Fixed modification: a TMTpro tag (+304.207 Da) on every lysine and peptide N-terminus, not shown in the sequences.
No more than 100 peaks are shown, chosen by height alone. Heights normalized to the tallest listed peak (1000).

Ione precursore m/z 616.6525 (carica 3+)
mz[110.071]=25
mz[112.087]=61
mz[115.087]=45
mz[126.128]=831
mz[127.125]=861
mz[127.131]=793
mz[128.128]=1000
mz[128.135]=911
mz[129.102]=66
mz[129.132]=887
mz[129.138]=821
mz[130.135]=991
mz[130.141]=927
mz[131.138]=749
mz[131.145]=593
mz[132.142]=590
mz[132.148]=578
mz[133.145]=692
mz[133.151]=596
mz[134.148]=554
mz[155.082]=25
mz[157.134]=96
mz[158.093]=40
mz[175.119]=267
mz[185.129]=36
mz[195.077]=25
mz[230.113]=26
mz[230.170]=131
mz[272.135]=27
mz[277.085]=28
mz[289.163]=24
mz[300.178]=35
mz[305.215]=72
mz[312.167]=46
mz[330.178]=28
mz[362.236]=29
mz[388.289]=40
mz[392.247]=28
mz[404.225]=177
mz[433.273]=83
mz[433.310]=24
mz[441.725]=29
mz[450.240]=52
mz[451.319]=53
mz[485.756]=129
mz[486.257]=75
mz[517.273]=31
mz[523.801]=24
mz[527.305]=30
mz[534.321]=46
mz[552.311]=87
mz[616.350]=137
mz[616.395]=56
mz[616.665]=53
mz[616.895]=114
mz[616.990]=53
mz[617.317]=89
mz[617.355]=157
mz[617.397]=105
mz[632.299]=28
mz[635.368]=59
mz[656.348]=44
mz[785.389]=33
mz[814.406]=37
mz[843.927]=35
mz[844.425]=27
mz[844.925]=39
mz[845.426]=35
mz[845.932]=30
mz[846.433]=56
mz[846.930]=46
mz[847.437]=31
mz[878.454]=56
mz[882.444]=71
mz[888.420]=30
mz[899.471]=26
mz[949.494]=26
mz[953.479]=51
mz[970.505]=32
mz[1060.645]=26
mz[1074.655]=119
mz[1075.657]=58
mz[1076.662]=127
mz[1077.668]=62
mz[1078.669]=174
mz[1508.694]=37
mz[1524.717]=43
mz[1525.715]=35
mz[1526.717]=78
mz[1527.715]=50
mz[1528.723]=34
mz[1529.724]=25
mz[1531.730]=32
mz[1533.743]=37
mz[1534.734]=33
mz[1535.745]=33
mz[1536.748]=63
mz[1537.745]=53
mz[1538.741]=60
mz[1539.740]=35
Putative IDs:
1. QTTQDAPEEVRNR [99%]
Calculated mass: 1846.9458 Da
Error: -5.5 ppm
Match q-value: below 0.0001
Protein: Spliceosome-associated protein CWC15 homolog (CWC15, Q9P013)
Protein positions: 45-57
Taxon: Homo sapiens
Order not shown by the fragments: Q4-D5, P7-R11
Assignments: 128.13 [reporter ion], 130.14 [reporter ion], 130.14 [reporter ion], 128.14 [reporter ion], 129.13 [reporter ion], 127.13 [reporter ion], 126.13 [reporter ion], 129.14 [reporter ion], 127.13 [reporter ion], 131.14 [reporter ion], 133.15 [reporter ion], 133.15 [reporter ion], 131.15 [reporter ion], 132.14 [reporter ion], 132.15 [reporter ion], 134.15 [reporter ion], 175.12 [y1], 485.76 [y8^2+], 433.27 [b1], 486.26 [y8^2+ isotope], 305.22 [cleaved tag], 882.44 [y7-NH3], 112.09 [imm(R-NH3)], 635.37 [b3], 878.45 [b5], 450.24 [y7^2+], 953.48 [y8-NH3], 534.32 [b2], 656.35 [y5-NH3], 158.09 [y1-NH3], 785.39 [y6-NH3], 970.51 [y8], 527.31 [y4-NH3], 441.73 [y7-NH3^2+], 272.14 [y2-NH3], 949.49 [b6], 899.47 [y7], 289.16 [y2]

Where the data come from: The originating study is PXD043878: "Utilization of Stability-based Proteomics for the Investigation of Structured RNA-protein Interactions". Sample: Homo sapiens. Sample conditions: strain: LNCaP; material: nuclear lysate. Proteolytic enzyme: trypsin. The measurements used Orbitrap Exploris 480 as the mass spectrometer and HCD for fragmentation.